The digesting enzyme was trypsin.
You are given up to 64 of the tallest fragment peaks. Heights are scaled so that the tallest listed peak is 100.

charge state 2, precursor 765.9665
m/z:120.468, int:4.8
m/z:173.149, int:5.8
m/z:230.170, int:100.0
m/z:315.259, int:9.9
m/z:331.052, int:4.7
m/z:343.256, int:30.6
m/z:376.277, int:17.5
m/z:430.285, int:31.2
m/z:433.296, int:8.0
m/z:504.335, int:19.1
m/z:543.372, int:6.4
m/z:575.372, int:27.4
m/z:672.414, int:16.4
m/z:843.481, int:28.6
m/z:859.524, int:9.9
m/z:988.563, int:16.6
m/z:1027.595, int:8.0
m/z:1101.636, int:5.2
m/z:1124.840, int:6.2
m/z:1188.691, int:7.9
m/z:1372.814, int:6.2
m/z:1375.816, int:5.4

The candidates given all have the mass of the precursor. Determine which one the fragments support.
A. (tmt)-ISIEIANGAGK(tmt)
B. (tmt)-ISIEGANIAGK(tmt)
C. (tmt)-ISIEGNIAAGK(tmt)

Answer: C ((tmt)-ISIEGNIAAGK(tmt)). Totals of matched b and y ions: 12 for A, 12 for B and 14 for C.

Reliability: 99%
Fragment matches:
ion	m/z
y1+	376.277
y2+	433.296
y3+	504.335
y4+	575.372
y7+	859.524
y8+	988.563
y9+	1101.636
y10+	1188.691
b1+	343.256
b2+	430.285
b3+	543.372
b4+	672.414
b6+	843.481
b8+	1027.595
a1+	315.259
cleaved tag	230.170